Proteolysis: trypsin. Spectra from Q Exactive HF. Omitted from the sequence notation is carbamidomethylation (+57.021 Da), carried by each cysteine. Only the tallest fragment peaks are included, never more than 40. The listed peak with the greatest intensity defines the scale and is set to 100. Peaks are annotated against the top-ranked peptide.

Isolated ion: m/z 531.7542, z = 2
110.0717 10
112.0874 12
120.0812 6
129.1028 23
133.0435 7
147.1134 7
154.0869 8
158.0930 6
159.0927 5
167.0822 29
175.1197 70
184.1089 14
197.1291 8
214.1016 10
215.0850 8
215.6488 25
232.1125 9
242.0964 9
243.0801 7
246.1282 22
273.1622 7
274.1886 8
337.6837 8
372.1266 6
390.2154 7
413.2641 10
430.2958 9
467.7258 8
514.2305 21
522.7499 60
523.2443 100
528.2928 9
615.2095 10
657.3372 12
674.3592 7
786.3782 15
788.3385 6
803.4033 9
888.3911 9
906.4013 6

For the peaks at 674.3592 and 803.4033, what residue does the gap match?
The observed gap, 129.0441, agrees with the residue mass of glutamate (E), 129.0426.

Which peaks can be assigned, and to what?
R-NH3 immonium: 112.0874
y1-NH3: 158.0930
y1: 175.1197
a2: 232.1125
b2-H2O: 242.0964
b2-NH3: 243.0801
y4^2: 273.1622
y5^2: 337.6837
b3-NH3: 372.1266
y3-NH3: 413.2641
y7^2: 467.7258
p-H2O^2: 522.7499
p-NH3^2: 523.2443
y4-NH3: 528.2928
b5-H2O: 615.2095
y5-NH3: 657.3372
y5: 674.3592
y6-NH3: 786.3782
y6: 803.4033
b7: 888.3911

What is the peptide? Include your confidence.
QMEEDVRR
Assignment confidence: firm, 98%

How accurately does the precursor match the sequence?
We calculate m/z 531.7535, so the error is +1.4 ppm.